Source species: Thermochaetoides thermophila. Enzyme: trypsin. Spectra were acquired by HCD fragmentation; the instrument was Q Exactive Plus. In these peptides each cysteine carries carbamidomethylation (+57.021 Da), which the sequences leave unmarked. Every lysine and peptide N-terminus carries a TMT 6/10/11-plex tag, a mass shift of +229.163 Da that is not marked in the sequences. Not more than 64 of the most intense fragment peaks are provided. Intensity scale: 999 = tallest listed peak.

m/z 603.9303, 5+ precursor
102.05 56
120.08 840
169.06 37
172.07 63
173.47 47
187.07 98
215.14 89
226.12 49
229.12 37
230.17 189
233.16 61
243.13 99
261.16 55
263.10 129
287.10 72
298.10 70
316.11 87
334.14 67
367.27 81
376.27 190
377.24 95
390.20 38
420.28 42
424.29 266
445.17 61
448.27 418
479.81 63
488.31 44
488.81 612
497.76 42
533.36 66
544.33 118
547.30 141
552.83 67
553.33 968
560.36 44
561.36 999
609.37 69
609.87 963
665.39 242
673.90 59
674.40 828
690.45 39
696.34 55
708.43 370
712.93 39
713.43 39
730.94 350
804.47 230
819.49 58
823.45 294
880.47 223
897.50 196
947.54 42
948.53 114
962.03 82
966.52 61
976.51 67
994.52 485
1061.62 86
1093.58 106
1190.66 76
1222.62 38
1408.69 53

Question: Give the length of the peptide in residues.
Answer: The peptide is 20 residues long.

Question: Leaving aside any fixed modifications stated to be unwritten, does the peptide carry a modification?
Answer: Negative.

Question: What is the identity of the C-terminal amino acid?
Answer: That is lysine (K).

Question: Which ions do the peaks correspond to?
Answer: 376.27 (y1), 367.27 (y2++), 424.29 (y3++), 488.81 (y4++), 553.33 (y5++), 609.87 (y6++), 674.40 (y7++), 730.94 (y8++), 804.47 (y9++), 897.50 (y11++), 962.03 (y12++), 377.24 (b1), 448.27 (b2), 561.36 (b3), 708.43 (b4), 823.45 (b5), 880.47 (b6), 994.52 (b7), 1093.58 (b8), 1222.62 (b9), 1408.69 (b11), 479.81 (y4-H2O++), 544.33 (y5-H2O++), 665.39 (y7-H2O++), 976.51 (b7-H2O), 420.28 (a2), 533.36 (a3), 966.52 (a7), 169.06 (int(EG-H2O)), 172.07 (int(GN)), 187.07 (int(EG)), 215.14 (int(LE-CO)), 229.12 (int(VE)), 233.16 (int(LF-CO)), 243.13 (int(LE)), 261.16 (int(LF)), 263.10 (int(FD)), 287.10 (int(DGN)), 298.10 (int(EGE-H2O)), 316.11 (int(EGE)), 334.14 (int(GEF)), 390.20 (int(EFL)), 102.05 (imm(E)), 120.08 (imm(F)), 230.17 (whole tag)

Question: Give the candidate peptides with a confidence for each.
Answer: FALFDGNVEGEFLELEENKK
Probability: 99%

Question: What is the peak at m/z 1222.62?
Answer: m/z 1222.62 = b9; the first 9 residues (FALFDGNVE), charge 1+.

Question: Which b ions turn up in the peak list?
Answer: b1, b2, b3, b4, b5, b6, b7, b8, b9 and b11.

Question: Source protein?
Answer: Putative chaperone binding protein (CTHT_0043630, G0S8W2, Chaetomium thermophilum), residues 242 to 261.

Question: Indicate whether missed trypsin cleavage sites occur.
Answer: After K19; 1 in total.